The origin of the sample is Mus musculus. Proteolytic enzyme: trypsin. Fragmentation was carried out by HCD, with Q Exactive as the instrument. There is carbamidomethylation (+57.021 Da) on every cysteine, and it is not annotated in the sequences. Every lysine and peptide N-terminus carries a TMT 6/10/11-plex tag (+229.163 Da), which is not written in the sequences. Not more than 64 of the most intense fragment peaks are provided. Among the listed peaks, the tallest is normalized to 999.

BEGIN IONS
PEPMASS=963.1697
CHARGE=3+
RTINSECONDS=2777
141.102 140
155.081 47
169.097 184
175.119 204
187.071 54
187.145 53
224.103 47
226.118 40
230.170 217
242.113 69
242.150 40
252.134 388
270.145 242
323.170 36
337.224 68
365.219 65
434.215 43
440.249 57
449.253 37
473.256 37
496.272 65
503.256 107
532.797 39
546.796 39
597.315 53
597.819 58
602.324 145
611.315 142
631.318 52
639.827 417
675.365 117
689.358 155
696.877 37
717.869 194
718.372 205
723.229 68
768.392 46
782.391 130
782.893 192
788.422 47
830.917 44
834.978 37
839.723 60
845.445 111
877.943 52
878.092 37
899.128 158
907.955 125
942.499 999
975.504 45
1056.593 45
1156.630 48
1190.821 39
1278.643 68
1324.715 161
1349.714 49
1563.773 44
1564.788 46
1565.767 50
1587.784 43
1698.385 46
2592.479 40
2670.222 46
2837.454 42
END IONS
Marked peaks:
| m/z | ion |
|---|---|
| 175.119 | y1 |
| 503.256 | y4 |
| 252.134 | y4^2+ |
| 602.324 | y5 |
| 788.422 | y7 |
| 845.445 | y8 |
| 942.499 | y9 |
| 1156.630 | y11 |
| 1324.715 | y13 |
| 496.272 | b6^2+ |
| 546.796 | b7^2+ |
| 611.315 | b8^2+ |
| 1278.643 | b9 |
| 639.827 | b9^2+ |
| 689.358 | b10^2+ |
| 717.869 | b11^2+ |
| 1563.773 | b12 |
| 782.391 | b12^2+ |
| 830.917 | b13^2+ |
| 718.372 | y14-H2O^2+ |
| 631.318 | b9-NH3^2+ |
| 907.955 | b15-H2O^2+ |
| 141.102 | int PA-CO |
| 155.081 | int PG |
| 169.097 | int PA |
| 187.071 | int EG |
| 224.103 | int PGS-H2O |
| 242.113 | int PGS |
| 270.145 | int PAT |
| 440.249 | int PGSVV |
| 230.170 | intact tag |
| 782.893 | b12^2+ M+1 |
| 1564.788 | b12 M+1 |
Sequence: RICAFNTEGVGEPATIPGSVVAQER
How sure: very high
Monoisotopic mass: 2886.4861 Da | Mass error: +0.4 ppm | Intensity explained: 76% | Cleavages seen: 15 of 24 | Measured neutral mass: 2886.487 Da | Cleavage: one end was not made by the enzyme